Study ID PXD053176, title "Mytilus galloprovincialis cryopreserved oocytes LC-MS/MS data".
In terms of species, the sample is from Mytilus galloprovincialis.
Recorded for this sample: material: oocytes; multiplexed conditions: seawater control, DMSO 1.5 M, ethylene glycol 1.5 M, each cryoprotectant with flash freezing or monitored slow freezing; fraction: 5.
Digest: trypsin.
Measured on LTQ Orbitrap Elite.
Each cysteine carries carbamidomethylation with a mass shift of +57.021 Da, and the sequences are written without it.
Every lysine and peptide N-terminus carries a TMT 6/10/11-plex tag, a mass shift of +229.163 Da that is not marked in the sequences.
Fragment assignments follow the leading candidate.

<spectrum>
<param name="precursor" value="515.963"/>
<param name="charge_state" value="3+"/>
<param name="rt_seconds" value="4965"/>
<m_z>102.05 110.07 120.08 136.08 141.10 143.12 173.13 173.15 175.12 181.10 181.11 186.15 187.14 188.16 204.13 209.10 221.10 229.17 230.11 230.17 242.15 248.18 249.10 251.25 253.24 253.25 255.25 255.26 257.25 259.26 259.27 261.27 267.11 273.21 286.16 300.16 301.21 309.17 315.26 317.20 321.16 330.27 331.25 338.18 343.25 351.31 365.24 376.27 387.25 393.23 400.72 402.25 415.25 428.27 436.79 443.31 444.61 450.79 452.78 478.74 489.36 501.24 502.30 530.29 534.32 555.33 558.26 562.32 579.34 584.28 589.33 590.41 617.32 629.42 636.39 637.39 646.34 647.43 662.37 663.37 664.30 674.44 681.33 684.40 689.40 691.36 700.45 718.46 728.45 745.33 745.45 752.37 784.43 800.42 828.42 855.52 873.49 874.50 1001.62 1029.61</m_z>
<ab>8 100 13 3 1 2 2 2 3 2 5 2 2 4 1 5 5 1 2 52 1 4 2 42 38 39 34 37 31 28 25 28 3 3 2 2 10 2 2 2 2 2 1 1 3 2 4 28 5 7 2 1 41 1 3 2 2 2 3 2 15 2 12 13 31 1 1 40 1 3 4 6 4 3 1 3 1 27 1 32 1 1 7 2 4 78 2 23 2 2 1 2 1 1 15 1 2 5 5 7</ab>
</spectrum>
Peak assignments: 376.27 is y1 +K | 489.36 is y2 +L | 590.41 is y3 +T | 647.43 is y4 +G | 718.46 is y5 +A | 855.52 is y6 +H | 428.27 is y6(2+) | 301.21 is b1 +A | 415.25 is b2 +N | 562.32 is b3 +F | 691.36 is b4 +E | 828.42 is b5 +H | 478.74 is b7(2+) +AG | 629.42 is y4-H2O | 700.45 is y5-H2O | 273.21 is a1 | 387.25 is a2 | 534.32 is a3 | 663.37 is a4 | 800.42 is a5 | 181.11 is int. HA-CO | 209.10 is int. HA | 230.11 is int. AGT | 249.10 is int. EH-H2O | 267.11 is int. EH | 102.05 is Imm-E | 110.07 is Imm-H | 120.08 is Imm-F | 230.17 is intact tag
Top candidate: ANFEHAGTLK (confidence 99%)
Formula: C64[13C]8H114N16[15N]2O19 | Calculated monoisotopic mass: 1544.8717 Da | Share of listed intensity explained: 54% | Backbone bonds with an ion: 9 of 9 | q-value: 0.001 | Specificity: one end was not made by the enzyme | Residues the ladder does not order: none